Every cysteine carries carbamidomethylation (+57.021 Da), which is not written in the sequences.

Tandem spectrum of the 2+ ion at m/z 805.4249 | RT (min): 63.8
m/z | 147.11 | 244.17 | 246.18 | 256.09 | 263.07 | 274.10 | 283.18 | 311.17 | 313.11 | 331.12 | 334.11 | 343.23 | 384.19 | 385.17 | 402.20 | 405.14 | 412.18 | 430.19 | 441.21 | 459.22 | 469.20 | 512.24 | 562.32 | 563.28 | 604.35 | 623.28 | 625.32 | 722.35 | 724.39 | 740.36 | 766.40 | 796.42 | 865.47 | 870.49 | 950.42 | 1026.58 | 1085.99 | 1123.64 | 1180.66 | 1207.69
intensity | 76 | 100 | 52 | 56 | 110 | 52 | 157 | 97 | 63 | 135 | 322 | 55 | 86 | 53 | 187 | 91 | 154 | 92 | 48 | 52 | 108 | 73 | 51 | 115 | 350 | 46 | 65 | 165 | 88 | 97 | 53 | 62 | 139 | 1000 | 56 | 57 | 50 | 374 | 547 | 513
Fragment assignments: 147.11 (y1 +K), 246.18 (y2 +V), 870.49 (y8), 1026.58 (y10 +GV), 1123.64 (y11 +P), 562.32 (y11++), 1180.66 (y12 +G), 274.10 (b3 +GTD), 331.12 (b4 +G), 430.19 (b5 +V), 740.36 (b9), 256.09 (b3-H2O), 313.11 (b4-H2O), 412.18 (b5-H2O), 469.20 (b6-H2O), 623.28 (b8-H2O), 722.35 (b9-H2O), 402.20 (a5), 796.42 (precursor-H2O++), 311.17 (internal GVGP), 512.24 (internal PGEVE), 625.32 (internal PGEVEI)
Peptide call: GTDGVGPGVPGEVEIVK 0.99
Precursor error: -0.4 ppm
Matched intensity: 60%
Bond coverage: 8 of 16
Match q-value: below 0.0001
Residues whose order the peaks leave open: G1-D3, G8-V9, P10-I15
Probable co-eluting peptide: DM[Oxidation]AAPPETEVIVPVK/2 at m/z 806.42, with 263.07 (b2), 334.11 (b3), 343.23 (y3), 405.14 (b4), 1207.69 (y11)

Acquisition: Source organism: Bos taurus. Proteolytic enzyme: trypsin. Peptides were fragmented with HCD and the spectra were recorded on Q Exactive.